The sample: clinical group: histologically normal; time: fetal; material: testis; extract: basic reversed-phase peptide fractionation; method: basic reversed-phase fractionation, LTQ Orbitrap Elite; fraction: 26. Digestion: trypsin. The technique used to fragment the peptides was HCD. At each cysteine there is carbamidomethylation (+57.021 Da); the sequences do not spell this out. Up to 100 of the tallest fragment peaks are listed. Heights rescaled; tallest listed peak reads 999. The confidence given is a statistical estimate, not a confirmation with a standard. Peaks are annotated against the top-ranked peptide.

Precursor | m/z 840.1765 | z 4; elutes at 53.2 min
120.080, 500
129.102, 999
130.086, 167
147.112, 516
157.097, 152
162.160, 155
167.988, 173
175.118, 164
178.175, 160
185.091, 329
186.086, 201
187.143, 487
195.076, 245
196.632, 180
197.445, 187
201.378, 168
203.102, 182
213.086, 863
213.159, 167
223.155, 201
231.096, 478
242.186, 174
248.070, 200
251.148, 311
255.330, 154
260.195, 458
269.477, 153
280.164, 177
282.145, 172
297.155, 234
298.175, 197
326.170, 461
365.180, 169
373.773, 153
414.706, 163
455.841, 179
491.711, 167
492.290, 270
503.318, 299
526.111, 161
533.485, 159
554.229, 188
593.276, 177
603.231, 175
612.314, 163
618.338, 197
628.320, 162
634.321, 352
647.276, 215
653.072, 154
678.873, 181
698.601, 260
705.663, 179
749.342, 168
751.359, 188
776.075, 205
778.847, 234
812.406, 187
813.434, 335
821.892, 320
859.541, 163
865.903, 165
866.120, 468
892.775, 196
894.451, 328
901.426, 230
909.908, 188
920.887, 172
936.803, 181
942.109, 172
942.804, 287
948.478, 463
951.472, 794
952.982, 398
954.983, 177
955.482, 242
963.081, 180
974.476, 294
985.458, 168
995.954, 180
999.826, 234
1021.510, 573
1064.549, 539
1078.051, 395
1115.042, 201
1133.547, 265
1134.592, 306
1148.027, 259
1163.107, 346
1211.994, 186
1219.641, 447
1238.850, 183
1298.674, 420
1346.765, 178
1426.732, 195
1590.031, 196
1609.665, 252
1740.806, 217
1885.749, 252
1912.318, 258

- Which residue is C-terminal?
  Lysine, written K.

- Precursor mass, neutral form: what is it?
  In daltons, 3356.677, from (m/z − 1.00728) × 4.

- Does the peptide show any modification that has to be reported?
  Yes, modified as follows: deamidation on Q1.

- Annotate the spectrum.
  y1 +K 147.112 | y2 +L 260.195 | y5 +GSV 503.318 | y6 +D 618.338 | y8 +FE 894.451 | y9 +G 951.472 | y10 +L 1064.549 | y18^2 952.982 | y19^2 +H 1021.510 | y20^2 +I 1078.051 | y21^2 +L 1134.592 | y22^2 +G 1163.107 | y23^2 +I 1219.641 | y23^3 813.434 | y25^2 +GT 1298.674 | y25^3 866.120 | y27^3 +SC 948.478 | b2 +Q[Deamidated]T 231.096 | b16^2 812.406 | y1-H2O 129.102 | y1-NH3 130.086 | y2-H2O 242.186 | b2-H2O 213.086 | b3-H2O 326.170 | a2 203.102 | immonium F 120.080

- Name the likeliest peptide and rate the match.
  1) Q[Deamidated]TIGNSCGTIGLIHAVANNQDKLGFEDGSVLK (confidence 0.98)

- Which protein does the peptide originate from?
  Ubiquitin carboxyl-terminal hydrolase isozyme L1 (UCHL1, P09936), residues 84 to 115.

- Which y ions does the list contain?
  y1, y2, y5, y6, y8, y9, y10, y18, y19, y20, y21, y22, y23, y25 and y27.

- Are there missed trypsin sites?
  1 left uncut: after K22.

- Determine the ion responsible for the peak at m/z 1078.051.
  m/z 1078.051, ion y20^2, the last 20 residues (IHAVANNQDKLGFEDGSVLK), charge 2+.